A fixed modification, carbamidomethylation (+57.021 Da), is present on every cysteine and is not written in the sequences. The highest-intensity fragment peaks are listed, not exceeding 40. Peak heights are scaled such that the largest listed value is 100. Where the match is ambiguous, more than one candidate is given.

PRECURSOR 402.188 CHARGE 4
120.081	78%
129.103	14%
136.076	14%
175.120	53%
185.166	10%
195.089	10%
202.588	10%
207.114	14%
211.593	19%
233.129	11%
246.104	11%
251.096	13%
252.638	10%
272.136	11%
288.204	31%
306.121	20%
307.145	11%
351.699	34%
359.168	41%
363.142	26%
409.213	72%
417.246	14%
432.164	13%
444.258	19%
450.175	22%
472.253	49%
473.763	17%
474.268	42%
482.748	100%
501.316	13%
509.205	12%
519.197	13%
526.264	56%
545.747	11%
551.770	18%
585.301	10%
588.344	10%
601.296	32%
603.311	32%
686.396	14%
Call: EGHGSSSFDRELER
Match probability: 0.90
Other possibilities: nothing close
Mods: none
Molecular formula: C65H100N22O26
Monoisotopic mass: 1604.7179 Da
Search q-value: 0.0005
Protein: Pre-mRNA-splicing factor 38B (PRPF38B, Q5VTL8)
Protein positions: 284-297
Organism: Homo sapiens
Residues the ladder does not order: E1-S6, R10-E11, L12-E13
Interpreted peaks: 120.081 [Imm-F], 175.120 [y1], 195.089 [internal GH], 272.136 [internal DR], 306.121 [b3-H2O], 351.699 [y5++], 363.142 [b4-H2O], 409.213 [y6++], 417.246 [y3], 450.175 [b5-H2O], 482.748 [y7++], 526.264 [y8++]

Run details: The sample material stems from Homo sapiens. Sample details: strain: A375 melanoma cell line; material: cells; extract: streptavidin enrichment of biotinylated proteins. The protein sample was treated with trypsin for digestion. Fragmentation: HCD; instrument: Q Exactive.